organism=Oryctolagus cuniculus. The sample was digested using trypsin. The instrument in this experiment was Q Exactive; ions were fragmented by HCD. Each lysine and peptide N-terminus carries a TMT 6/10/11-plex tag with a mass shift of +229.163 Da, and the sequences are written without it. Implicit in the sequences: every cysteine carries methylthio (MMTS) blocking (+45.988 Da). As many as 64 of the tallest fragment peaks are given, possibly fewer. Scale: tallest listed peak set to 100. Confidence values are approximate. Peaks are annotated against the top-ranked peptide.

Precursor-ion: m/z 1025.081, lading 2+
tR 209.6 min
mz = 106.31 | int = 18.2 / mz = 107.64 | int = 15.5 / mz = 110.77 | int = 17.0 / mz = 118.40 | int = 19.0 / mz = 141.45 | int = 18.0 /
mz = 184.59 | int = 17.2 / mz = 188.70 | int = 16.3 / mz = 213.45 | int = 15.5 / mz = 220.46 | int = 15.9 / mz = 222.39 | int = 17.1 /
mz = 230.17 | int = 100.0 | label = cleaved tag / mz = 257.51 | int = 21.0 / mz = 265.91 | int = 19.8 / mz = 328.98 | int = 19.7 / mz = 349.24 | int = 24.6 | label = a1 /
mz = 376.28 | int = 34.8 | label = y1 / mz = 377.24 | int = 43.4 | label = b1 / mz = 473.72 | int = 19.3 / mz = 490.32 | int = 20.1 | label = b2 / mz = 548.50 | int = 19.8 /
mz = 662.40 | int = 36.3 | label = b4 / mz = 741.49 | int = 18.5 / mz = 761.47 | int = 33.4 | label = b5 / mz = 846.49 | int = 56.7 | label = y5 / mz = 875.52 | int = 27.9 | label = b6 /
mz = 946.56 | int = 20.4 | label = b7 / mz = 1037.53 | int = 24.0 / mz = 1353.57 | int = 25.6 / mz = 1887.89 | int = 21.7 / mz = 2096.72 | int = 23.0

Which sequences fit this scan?
FLTAVNAEQPEMLK (0.99)

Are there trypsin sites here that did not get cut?
Zero missed sites.